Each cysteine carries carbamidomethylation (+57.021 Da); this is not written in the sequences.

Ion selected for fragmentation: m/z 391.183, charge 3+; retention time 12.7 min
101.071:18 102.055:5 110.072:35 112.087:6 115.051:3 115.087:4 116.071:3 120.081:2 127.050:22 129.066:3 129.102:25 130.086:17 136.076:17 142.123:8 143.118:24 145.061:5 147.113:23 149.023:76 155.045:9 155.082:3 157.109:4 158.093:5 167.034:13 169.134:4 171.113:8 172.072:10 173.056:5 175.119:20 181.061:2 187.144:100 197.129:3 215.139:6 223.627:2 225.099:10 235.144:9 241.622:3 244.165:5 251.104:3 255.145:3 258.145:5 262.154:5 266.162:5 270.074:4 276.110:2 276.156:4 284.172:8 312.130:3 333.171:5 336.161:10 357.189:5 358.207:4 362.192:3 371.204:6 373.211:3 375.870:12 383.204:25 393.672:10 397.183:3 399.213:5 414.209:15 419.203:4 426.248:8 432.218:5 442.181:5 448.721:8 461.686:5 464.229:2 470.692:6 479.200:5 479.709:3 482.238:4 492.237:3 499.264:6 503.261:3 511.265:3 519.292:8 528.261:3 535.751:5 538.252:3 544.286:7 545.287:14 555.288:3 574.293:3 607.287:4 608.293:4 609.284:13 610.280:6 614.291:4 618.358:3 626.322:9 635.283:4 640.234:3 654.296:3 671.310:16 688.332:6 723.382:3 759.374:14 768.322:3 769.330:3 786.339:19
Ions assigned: 147.113 -> y1, 284.172 -> y2, 371.204 -> y3, 499.264 -> y4, 614.291 -> y5, 671.310 -> y6, 336.161 -> y6^2+, 786.339 -> y7, 393.672 -> y7^2+, 479.200 -> y9^2+, 535.751 -> y10^2+, 215.139 -> b2, 129.102 -> y1-H2O, 130.086 -> y1-NH3, 266.162 -> y2-H2O, 482.238 -> y4-NH3, 241.622 -> y4-NH3^2+, 768.322 -> y7-H2O, 442.181 -> y8-NH3^2+, 470.692 -> y9-NH3^2+, 197.129 -> b2-H2O, 187.144 -> a2, 244.165 -> a3, 101.071 -> immonium Q, 110.072 -> immonium H
Rank 1: TIGNN[+0.9840]GDQSHK
Reliability: 0.99
Modifications: deamidation on N5; Elemental formula: C46H74N16O20; Calculated mass: 1170.5265 Da; From protein: Dehydrogenase/reductase SDR family member 7 (DHRS7, Q9Y394); Species: Homo sapiens; Observed mass: 1170.527 Da; Order not shown by the fragments: G3-N4
Probable co-eluting peptide: VSSHANAAQER (3+), giving 175.119 -> y1, 432.218 -> y3, 503.261 -> y4, 574.293 -> y5, 759.374 -> y7

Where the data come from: The origin of the sample is Homo sapiens. The sample: material: cell line; strain: DOV13. Cleavage enzyme: trypsin. Method used for fragmentation: HCD.